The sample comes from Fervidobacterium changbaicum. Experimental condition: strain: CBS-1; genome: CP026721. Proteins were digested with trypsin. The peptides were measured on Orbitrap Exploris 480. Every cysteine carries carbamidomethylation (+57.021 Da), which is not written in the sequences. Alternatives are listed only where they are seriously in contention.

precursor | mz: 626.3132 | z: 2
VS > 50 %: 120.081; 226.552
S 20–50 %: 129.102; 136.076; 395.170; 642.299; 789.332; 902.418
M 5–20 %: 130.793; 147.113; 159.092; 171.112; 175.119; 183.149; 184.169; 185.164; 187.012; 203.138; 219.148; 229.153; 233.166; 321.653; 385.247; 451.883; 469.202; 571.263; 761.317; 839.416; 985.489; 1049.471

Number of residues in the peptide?
It contains 11 residues.

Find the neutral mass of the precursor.
1250.612 Da [(m/z − 1.00728) × 2].

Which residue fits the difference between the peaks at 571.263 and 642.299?
The spacing of 71.036 matches alanine (A), whose residue mass is 71.037.

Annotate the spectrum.
120.081 [immonium F], 136.076 [immonium Y], 203.138 [y2], 321.653 [b6++], 395.170 [b7++], 571.263 [b5], 642.299 [b6], 789.332 [b7], 902.418 [b8], 985.489 [b9-CH4SO]

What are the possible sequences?
HVGYNAM[+15.9949]IFLA [0.99]

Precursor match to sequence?
By calculation the m/z is 626.3132, which means an error of +0.1 ppm.

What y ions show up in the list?
y2.